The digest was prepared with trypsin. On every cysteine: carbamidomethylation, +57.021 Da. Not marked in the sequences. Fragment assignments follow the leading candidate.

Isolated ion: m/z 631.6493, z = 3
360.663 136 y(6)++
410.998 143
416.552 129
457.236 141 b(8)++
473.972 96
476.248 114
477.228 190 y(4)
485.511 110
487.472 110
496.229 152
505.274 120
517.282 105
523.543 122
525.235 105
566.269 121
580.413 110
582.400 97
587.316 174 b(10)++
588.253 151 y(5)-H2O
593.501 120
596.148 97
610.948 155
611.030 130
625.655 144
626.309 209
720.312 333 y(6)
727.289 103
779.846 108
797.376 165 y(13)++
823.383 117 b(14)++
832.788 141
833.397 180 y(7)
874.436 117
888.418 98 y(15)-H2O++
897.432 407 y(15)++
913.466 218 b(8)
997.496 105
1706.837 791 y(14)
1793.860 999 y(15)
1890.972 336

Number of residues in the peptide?
It contains 16 residues.

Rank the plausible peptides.
VSLDRVQDFLNENDTK
Probability: 99%